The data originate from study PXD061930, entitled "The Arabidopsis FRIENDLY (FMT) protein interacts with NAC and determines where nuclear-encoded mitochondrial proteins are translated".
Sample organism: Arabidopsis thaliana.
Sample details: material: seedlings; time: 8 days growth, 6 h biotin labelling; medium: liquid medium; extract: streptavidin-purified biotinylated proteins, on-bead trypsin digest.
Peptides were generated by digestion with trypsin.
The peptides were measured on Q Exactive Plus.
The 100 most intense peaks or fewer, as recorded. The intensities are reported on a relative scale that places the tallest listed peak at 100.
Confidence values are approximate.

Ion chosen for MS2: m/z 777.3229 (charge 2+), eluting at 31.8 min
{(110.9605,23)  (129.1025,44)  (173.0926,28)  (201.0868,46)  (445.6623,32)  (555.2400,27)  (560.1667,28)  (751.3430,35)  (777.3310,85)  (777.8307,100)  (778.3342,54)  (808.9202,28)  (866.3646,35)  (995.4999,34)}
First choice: AEEDDKDDGMTATR
Confidence in the match: highly likely
Lower-ranked matches: none close
PTMs: none; Formula: C59H96N18O29S; Mass error: +0.1 ppm; Matched intensity: 29%; Bonds covered: 4 of 13; Residues whose order the peaks leave open: A1-E2, E3-D4, D5-K6, D8-R14
Annotated peaks: 173.0926 (a2); 201.0868 (b2); 555.2400 (y10^2); 751.3430 (y7); 866.3646 (y8)